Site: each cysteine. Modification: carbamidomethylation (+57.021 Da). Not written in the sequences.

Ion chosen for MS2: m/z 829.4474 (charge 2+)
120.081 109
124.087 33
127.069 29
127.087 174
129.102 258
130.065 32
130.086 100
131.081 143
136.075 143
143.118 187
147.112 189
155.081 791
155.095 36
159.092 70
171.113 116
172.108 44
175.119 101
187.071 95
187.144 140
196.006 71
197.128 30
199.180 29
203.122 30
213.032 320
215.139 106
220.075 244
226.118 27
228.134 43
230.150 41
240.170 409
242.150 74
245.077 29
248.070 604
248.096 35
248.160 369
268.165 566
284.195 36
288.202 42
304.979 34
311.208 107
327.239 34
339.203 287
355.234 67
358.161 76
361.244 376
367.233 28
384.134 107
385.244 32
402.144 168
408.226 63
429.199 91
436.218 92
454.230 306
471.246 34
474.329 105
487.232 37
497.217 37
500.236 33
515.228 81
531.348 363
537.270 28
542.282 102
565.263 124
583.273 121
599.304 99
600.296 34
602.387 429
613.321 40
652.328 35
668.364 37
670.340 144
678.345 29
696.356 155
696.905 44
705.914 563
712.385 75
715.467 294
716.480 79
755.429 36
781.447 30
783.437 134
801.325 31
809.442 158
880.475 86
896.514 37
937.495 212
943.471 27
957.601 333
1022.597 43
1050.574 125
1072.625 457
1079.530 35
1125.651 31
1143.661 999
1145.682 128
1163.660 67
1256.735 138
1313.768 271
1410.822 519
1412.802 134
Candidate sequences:
  SCPGIADELLAGILTK (confidence 99%)
Formula: C72H124N18O24S; Error: +2.8 ppm; Matched intensity: 71%; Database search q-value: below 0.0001; Protein match: Programmed cell death protein 10 dimerisation domain-containing protein (DPMN_135116, A0A9D4G1A0); Position in protein: 86-101; Species: Dreissena polymorpha; Order taken from the database: S1-C2, E8-L9
Assignments:
  1143.66 y11
  155.08 int PG
  248.07 b2
  268.17 int PGI
  705.91 y14 2+
  1410.82 y14
  1072.63 y10
  602.39 y6
  361.24 y3
  248.16 y2
  531.35 y5
  957.60 y9
  454.23 int PGIAD
  715.47 y7
  339.20 int PGIA
  1313.77 y13
  129.10 y1-H2O
  220.08 a2
  147.11 y1
  143.12 int GI-CO
  127.09 int PG-CO
  402.14 b4
  187.14 int LT-CO
  1256.74 y12
  583.27 int PGIADE
  171.11 int GI
  384.13 b4-H2O
  215.14 int LT
  474.33 y4
  130.09 y1-NH3
  187.07 int AD
  429.20 int IADE
  515.23 b5
  358.16 int DEL
  242.15 int GIA
  355.23 int LLAG
  696.91 y14-H2O 2+
  230.15 y2-H2O
  487.23 a5
  497.22 b5-H2O
  284.20 int GIL
  471.25 int DELL
  385.24 int GILT
  1125.65 y11-H2O
  197.13 int LT-H2O
  245.08 int DE

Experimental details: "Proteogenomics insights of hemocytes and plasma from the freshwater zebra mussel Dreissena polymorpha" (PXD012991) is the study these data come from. Source species: Dreissena polymorpha. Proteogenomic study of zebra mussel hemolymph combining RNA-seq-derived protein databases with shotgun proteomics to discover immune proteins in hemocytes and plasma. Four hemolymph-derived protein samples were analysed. For digestion, trypsin was used. MS/MS acquired on Q Exactive.